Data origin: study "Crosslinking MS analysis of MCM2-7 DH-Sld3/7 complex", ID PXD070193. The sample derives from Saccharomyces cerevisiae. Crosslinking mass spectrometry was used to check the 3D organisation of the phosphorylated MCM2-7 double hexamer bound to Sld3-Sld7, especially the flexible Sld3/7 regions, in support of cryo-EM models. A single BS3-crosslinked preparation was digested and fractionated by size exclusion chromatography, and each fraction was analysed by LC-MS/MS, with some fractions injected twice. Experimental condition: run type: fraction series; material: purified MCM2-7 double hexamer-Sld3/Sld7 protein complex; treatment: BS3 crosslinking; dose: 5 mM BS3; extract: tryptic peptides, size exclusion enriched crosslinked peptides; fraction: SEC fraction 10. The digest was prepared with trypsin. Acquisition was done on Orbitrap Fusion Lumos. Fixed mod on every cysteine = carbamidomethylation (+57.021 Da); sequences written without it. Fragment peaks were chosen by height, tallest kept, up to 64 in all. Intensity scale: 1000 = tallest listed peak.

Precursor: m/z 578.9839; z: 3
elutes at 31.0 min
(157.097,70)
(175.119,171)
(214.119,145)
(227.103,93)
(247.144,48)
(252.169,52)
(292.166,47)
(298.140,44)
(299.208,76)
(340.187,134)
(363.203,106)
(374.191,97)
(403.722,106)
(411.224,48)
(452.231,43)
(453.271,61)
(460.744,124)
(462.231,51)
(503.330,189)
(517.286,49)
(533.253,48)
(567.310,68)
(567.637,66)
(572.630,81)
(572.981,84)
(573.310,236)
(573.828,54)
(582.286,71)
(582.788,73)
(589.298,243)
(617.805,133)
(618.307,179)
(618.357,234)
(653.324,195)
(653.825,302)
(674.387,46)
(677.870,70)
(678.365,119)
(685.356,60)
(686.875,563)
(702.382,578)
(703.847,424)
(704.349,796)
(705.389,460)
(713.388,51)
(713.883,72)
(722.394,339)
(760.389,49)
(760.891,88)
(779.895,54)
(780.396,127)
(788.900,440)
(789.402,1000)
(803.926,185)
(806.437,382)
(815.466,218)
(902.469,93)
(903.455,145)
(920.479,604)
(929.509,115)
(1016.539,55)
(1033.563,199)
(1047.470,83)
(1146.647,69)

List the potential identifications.
KYAPELLNTSDSLKR, probability 0.99

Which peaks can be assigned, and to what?
y1	175.119
int. PE	227.103
y4(2+)	252.169
b2	292.166
int. APE	298.140
int. PEL	340.187
b3	363.203
y7(2+)	403.722
int. APEL	411.224
y8-NH3(2+)	452.231
int. PELL	453.271
y8(2+)	460.744
y4	503.330
y9(2+)	517.286
int. PELLN	567.310
p-H2O(3+)	572.981
p-NH3(3+)	573.310
y10(2+)	573.828
b5	589.298
y5	618.357
a6	674.387
y12-H2O(2+)	677.870
y12-NH3(2+)	678.365
b6-NH3	685.356
y12(2+)	686.875
b6	702.382
y6	705.389
y13-H2O(2+)	713.388
y13-NH3(2+)	713.883
y13(2+)	722.394
y14(2+)	803.926
y7	806.437
b7	815.466
y8-H2O	902.469
y8-NH3	903.455
y8	920.479
b8	929.509
y9-NH3	1016.539
y9	1033.563
y10	1146.647

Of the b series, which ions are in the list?
b2, b3, b5, b6, b7 and b8.